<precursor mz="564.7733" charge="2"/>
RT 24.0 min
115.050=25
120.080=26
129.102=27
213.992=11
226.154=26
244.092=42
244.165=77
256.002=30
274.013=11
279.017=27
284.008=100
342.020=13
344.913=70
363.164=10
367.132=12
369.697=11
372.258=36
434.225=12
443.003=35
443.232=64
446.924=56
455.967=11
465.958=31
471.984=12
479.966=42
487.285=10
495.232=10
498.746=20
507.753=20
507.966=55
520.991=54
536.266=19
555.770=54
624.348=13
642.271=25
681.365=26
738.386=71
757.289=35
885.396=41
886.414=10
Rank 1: GGEFGGHDKPK
Probability: 99%
Modified residues: none | Molecular formula: C49H73N15O16 | Calculated mass: 1127.5360 Da | Intensity explained: 54% | Backbone bonds with an ion: 9 of 10 | Observed mass: 1127.532 Da | Order taken from the database: P10-K11
Matched peaks:
244.165  y2
372.258  y3
487.285  y4
624.348  y5
681.365  y6
738.386  y7
369.697  y7++
443.232  y8++
507.753  y9++
536.266  y10++
115.050  b2
244.092  b3
642.271  b7
757.289  b8
885.396  b9
129.102  y1-H2O
226.154  y2-H2O
434.225  y8-H2O++
498.746  y9-H2O++
555.770  parent-H2O++
367.132  int. GGHD
120.080  imm(F)

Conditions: In terms of species, the sample is from Homo sapiens. Peptides were fragmented with HCD.